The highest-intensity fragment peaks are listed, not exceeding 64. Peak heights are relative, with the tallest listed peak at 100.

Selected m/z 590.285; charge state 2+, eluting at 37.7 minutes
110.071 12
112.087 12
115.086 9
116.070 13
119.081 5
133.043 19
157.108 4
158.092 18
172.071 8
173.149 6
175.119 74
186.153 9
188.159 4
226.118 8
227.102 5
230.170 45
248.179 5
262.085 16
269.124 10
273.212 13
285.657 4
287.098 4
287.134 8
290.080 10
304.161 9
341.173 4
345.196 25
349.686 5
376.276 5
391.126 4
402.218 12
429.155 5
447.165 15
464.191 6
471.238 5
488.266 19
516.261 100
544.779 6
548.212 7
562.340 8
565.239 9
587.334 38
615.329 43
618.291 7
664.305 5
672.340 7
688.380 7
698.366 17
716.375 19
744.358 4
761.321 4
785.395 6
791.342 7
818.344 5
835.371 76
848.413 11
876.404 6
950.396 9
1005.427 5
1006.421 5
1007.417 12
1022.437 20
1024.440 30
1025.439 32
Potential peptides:
* (tmt)-DGNVTC(cam)ER - confident
Mods: a TMT 6/10/11-plex tag on the N-terminus and carbamidomethylation on C6
Elemental formula: C43[13C]4H79N14[15N]O18S
Calculated monoisotopic mass: 1178.5553 Da
Matched intensity: 69%
Cleavages seen: 7 of 7
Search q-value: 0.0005
Observed mass: 1178.555 Da
Residues the ladder does not order: none
Assignments:
110.071 12 unknown
112.087 12 immonium R-NH3
115.086 9 unknown
116.070 13 unknown
119.081 5 unknown
133.043 19 immonium C(cam)
157.108 4 y1-H2O
158.092 18 y1-NH3
172.071 8 internal-GN
173.149 6 unknown
175.119 74 y1
186.153 9 unknown
188.159 4 unknown
226.118 8 unknown
227.102 5 unknown
230.170 45 cleaved tag
248.179 5 unknown
262.085 16 internal-TC(cam)
269.124 10 unknown
273.212 13 unknown
285.657 4 unknown
287.098 4 unknown
287.134 8 y2-NH3
290.080 10 internal-C(cam)E
304.161 9 y2
341.173 4 unknown
345.196 25 b1
349.686 5 unknown
376.276 5 unknown
391.126 4 internal-TC(cam)E
402.218 12 b2
429.155 5 unknown
447.165 15 y3-NH3
464.191 6 y3
471.238 5 unknown
488.266 19 a3
516.261 100 b3
544.779 6 unknown
548.212 7 y4-NH3
562.340 8 unknown
565.239 9 y4
587.334 38 a4
615.329 43 b4
618.291 7 unknown
664.305 5 y5
672.340 7 unknown
688.380 7 a5
698.366 17 b5-H2O
716.375 19 b5
744.358 4 unknown
761.321 4 y6-NH3
785.395 6 unknown
791.342 7 unknown
818.344 5 y7-NH3
835.371 76 y7
848.413 11 a6
876.404 6 b6
950.396 9 unknown
1005.427 5 unknown
1006.421 5 unknown
1007.417 12 unknown
1022.437 20 unknown
1024.440 30 unknown
1025.439 32 unknown

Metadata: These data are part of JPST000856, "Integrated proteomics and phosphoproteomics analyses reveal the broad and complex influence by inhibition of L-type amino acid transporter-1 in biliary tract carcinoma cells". Species of origin: Homo sapiens. Sample conditions: strain: KKU-055; material: biliary tract cancer cells; extract: whole proteome. The peptides result from digestion with trypsin. Instrument used: Q Exactive.